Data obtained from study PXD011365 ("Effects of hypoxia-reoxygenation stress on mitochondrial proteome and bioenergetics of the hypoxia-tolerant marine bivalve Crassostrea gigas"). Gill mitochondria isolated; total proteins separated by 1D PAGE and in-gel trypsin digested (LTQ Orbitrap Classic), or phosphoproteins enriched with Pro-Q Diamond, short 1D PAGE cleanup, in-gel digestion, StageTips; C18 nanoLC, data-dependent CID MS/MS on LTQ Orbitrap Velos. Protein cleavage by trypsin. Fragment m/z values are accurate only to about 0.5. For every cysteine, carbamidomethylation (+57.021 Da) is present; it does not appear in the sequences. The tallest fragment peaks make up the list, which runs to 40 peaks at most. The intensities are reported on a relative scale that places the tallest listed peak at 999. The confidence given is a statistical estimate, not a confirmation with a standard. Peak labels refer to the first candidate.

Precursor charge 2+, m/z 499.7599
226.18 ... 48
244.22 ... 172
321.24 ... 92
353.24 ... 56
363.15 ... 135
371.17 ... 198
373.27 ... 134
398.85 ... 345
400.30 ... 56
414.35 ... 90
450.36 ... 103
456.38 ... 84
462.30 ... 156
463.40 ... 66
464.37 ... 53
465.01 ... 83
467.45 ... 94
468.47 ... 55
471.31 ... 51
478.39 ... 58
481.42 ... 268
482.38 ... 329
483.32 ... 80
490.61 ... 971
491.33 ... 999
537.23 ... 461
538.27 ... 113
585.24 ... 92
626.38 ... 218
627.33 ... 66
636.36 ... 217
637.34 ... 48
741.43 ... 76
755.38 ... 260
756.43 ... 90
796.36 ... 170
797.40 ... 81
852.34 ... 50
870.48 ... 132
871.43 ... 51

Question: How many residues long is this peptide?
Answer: 9 residues in total.

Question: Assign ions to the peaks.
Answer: y2 +PK = 244.22 | y4 +AV = 414.35 | y6 +PD = 626.38 | y7 +D = 741.43 | y7^2 = 371.17 | y8 +E = 870.48 | b3 +KED = 373.27 | b5 +PD = 585.24 | b7 +AV = 755.38 | y2-H2O = 226.18 | parent-H2O^2 = 490.61 | y6 isotope = 627.33 | b7 isotope = 756.43 | y8 isotope = 871.43

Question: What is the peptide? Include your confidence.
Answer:
1. KEDPDAVPK (confidence 99%)

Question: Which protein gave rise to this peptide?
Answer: Golgi integral membrane protein 4 (CGI_10014123, K1PP50), residues 347 to 355 (shared; other genes: 1).

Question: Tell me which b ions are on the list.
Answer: b3, b5 and b7.

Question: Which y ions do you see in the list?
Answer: y2, y4, y6, y7 and y8.